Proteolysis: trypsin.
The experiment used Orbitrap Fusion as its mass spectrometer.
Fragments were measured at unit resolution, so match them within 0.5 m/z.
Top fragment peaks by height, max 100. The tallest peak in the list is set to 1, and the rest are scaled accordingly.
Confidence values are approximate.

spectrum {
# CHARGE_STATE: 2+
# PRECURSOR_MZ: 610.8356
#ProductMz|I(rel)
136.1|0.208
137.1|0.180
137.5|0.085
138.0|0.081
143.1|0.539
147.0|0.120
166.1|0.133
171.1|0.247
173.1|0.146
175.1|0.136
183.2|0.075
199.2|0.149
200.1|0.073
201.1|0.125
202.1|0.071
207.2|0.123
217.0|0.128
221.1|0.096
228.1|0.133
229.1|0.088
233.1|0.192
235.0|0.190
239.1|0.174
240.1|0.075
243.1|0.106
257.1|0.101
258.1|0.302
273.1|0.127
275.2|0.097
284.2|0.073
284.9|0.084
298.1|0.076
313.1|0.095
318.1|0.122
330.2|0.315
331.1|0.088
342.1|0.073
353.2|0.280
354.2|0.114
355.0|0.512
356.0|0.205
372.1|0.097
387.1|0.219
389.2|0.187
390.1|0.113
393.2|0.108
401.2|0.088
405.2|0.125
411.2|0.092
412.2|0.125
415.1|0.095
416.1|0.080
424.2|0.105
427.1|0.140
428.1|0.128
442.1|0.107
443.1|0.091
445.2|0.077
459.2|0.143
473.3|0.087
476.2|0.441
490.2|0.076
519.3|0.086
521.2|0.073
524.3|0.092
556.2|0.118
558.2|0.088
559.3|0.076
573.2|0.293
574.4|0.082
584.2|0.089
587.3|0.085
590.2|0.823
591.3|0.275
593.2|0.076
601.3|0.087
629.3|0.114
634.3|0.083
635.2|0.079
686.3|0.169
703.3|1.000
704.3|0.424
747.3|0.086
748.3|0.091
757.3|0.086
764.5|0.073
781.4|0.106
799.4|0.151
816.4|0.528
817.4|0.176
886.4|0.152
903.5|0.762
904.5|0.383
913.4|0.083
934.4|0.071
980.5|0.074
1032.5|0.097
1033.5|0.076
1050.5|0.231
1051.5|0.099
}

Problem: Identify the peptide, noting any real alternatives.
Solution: GLFSLLNSNQK, probability 0.99

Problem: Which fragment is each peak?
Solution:
ion	m/z
a2	143.1
y1	147.0
b2	171.1
y2-H2O	257.1
y2-NH3	258.1
y2	275.2
b3	318.1
y3-NH3	372.1
b4-H2O	387.1
y3	389.2
b4	405.2
y4-NH3	459.2
y4	476.2
a5	490.2
y5	590.2
y5 iso1	591.3
y6	703.3
y6 iso1	704.3
y7-NH3	799.4
y7	816.4
y7 iso1	817.4
y8-NH3	886.4
y8	903.5
y8 iso1	904.5
y9-H2O	1032.5
y9	1050.5
y9 iso1	1051.5

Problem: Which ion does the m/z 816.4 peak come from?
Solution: For m/z 816.4, the assignment is y7: the last 7 residues (LLNSNQK), charge 1+.

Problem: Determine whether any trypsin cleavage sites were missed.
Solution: No missed cleavages.